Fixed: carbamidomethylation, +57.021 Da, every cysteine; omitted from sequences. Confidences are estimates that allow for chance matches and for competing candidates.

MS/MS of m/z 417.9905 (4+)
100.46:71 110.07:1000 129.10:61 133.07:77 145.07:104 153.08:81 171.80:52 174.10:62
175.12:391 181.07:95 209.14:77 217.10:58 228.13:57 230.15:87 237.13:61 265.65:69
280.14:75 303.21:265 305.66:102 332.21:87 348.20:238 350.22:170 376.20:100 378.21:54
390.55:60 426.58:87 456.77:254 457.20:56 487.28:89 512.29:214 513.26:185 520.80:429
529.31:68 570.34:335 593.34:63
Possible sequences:
#1 [+43.0058]-HVLHVQLNRPEKR | medium, 70%
#2 something unlisted | very low, 30%
Precursor neutral mass: 1667.933 Da
Explained peaks:
175.12	y1
303.21	y2
529.31	y4
456.77	y7^2+
520.80	y8^2+
570.34	y9^2+
181.07	b1
280.14	b2
265.65	b4^2+
153.08	a1
209.14	internal-HV-CO
228.13	internal-VQ
237.13	internal-HV
350.22	internal-VLH
110.07	imm. H

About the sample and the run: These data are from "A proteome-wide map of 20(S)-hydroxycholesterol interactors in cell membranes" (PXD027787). Sample: Mus musculus. Experimental condition: strain: NIH3T3; material: cell lysate; extract: biotinylated 20(S)-hydroxycholesterol probe pulldown. Peptides were produced with trypsin as the protease. The spectra were recorded with HCD fragmentation.